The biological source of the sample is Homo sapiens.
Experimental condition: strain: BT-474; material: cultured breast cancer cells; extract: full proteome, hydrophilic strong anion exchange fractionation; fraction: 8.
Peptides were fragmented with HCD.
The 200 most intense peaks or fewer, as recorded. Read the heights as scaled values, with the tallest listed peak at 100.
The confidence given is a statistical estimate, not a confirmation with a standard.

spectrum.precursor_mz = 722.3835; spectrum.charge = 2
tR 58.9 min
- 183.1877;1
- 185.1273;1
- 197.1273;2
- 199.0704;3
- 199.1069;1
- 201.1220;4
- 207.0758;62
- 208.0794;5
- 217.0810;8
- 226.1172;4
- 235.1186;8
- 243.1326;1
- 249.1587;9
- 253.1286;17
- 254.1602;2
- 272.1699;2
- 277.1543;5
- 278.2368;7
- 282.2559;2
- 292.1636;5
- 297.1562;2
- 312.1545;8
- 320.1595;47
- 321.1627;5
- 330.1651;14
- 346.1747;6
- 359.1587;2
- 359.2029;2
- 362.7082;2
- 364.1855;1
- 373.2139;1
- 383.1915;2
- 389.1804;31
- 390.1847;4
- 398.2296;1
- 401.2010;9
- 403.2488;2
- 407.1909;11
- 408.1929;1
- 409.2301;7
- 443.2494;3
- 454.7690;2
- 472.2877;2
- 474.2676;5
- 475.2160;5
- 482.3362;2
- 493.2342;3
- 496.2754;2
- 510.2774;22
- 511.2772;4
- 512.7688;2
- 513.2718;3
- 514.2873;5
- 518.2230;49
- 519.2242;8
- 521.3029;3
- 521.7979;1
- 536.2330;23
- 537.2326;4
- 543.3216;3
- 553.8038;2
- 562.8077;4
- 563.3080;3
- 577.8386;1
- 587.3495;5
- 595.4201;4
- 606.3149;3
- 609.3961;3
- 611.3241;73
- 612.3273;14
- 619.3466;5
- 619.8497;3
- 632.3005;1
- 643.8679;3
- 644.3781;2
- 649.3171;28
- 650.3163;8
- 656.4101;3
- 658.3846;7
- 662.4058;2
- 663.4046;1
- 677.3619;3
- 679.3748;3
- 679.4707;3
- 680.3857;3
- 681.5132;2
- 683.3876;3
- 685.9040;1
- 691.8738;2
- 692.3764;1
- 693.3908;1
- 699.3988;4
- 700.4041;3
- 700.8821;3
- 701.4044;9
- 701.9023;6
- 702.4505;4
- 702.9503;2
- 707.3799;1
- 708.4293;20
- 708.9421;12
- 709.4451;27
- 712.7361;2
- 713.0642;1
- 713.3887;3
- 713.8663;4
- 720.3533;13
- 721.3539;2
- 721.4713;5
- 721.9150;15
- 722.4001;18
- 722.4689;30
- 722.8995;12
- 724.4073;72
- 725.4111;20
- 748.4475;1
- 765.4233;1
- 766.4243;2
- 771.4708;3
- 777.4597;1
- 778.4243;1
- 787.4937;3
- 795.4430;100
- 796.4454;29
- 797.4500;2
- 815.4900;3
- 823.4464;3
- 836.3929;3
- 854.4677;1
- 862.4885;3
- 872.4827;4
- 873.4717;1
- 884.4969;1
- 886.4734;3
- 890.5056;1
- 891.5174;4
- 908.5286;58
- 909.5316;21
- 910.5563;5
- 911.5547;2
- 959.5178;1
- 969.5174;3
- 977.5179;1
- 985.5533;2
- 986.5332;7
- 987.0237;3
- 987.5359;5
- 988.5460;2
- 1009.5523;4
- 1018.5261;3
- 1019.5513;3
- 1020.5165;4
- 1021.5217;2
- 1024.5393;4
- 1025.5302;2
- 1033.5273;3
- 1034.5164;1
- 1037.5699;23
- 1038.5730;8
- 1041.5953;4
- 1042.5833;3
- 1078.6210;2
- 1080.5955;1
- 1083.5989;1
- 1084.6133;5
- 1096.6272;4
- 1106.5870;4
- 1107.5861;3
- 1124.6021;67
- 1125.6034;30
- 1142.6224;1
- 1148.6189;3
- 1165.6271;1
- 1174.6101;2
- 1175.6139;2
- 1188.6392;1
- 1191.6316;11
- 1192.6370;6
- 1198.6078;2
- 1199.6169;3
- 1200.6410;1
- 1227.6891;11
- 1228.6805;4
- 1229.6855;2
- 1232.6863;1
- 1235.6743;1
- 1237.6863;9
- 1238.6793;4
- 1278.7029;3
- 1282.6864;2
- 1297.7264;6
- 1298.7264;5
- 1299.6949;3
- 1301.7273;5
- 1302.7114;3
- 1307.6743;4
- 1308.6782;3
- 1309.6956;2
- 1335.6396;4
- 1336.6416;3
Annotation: 253.1286 y2+ +PH | 409.2301 y3+ +R | 510.2774 y4+ +T | 611.3241 y5+ +T | 724.4073 y6+ +I | 362.7082 y6++ | 795.4430 y7+ +A | 398.2296 y7++ | 908.5286 y8+ +L | 454.7690 y8++ | 1037.5699 y9+ +E | 1124.6021 y10+ +S | 562.8077 y10++ | 1237.6863 y11+ +I | 619.3466 y11++ | 207.0758 b1+ +[Carbamyl]-Y | 320.1595 b2+ +I | 407.1909 b3+ +S | 536.2330 b4+ +E | 649.3171 b5+ +L | 720.3533 b6+ +A | 1191.6316 b10+ | 235.1186 y2-H2O+ | 707.3799 y6-NH3+ | 778.4243 y7-NH3+ | 1019.5513 y9-H2O+ | 1106.5870 y10-H2O+ | 553.8038 y10-H2O++ | 389.1804 b3-H2O+ | 518.2230 b4-H2O+ | 1174.6101 b10-NH3+ | 292.1636 a2+ | 713.8663 prec-NH3++ | 185.1273 internal-LA | 199.0704 internal-SE-H2O | 201.1220 internal-IS | 217.0810 internal-SE | 243.1326 internal-EL | 254.1602 internal-RP | 312.1545 internal-ISE-H2O | 330.1651 internal-ISE | 359.2029 internal-TTR | 401.2010 internal-SELA | 443.2494 internal-ISEL | 472.2877 internal-ITTR | 208.0794 b1+ 13C | 321.1627 b2+ 13C | 390.1847 b3-H2O+ 13C | 408.1929 b3+ 13C | 511.2772 y4+ 13C | 519.2242 b4-H2O+ 13C | 537.2326 b4+ 13C | 563.3080 y10++ 13C | 612.3273 y5+ 13C | 619.8497 y11++ 13C | 650.3163 b5+ 13C | 721.3539 b6+ 13C | 725.4111 y6+ 13C | 796.4454 y7+ 13C | 797.4500 y7+ 13C2 | 909.5316 y8+ 13C | 1038.5730 y9+ 13C | 1107.5861 y10-H2O+ 13C | 1125.6034 y10+ 13C | 1175.6139 b10-NH3+ 13C | 1192.6370 b10+ 13C | 1238.6793 y11+ 13C
Leading candidate: [Carbamyl]-YISELAITTRPH [99%]
Formula: C64H102N18O20; Matched intensity: 67%; Cleavages seen: 10 of 11; From protein: Ubiquitin carboxyl-terminal hydrolase 9X (USP9X, Q93008); Protein positions: 1968-1979; Organism: Homo sapiens; Neutral mass: 1442.752 Da; Order not fixed by the main ion series: P11-H12